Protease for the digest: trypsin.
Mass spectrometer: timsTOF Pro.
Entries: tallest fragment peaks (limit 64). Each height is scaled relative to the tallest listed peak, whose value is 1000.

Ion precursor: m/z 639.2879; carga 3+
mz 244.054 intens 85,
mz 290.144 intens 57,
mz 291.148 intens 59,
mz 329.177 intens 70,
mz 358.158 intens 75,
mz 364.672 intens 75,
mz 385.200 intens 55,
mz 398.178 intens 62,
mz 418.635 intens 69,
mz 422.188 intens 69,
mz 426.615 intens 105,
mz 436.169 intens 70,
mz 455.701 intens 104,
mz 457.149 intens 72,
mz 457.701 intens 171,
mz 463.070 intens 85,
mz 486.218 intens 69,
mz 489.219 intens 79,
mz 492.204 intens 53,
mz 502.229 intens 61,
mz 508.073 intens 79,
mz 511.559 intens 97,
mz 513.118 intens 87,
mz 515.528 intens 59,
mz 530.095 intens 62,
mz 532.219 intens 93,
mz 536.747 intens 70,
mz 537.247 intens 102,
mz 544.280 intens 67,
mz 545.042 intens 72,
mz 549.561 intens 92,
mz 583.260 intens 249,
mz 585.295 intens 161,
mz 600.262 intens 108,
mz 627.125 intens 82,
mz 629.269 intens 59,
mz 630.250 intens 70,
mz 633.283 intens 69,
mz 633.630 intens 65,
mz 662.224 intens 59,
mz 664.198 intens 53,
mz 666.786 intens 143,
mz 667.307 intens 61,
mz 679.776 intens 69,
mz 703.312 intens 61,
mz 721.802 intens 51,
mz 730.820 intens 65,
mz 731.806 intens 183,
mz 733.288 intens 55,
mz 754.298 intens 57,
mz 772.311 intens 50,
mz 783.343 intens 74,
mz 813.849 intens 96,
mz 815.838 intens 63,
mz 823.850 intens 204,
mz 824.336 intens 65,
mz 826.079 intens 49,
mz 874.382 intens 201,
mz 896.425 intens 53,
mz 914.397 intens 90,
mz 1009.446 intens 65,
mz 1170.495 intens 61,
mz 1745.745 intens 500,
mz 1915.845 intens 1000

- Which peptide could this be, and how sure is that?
  GLVDAEKC[Carbamidomethyl]EADVHSDDR - 0.99

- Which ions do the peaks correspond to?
  - 290.144: y2
- 492.204: y4
- 629.269: y5
- 364.672: y6²⁺
- 422.188: y7²⁺
- 914.397: y8
- 457.701: y8²⁺
- 730.820: y12²⁺
- 823.850: y14²⁺
- 549.561: y14³⁺
- 1745.745: y15
- 585.295: b6
- 537.247: b10²⁺
- 813.849: b15²⁺
- 721.802: y12-H2O²⁺
- 1170.495: b11-H2O
- 633.283: precursor-H2O³⁺
- 1915.845: precursor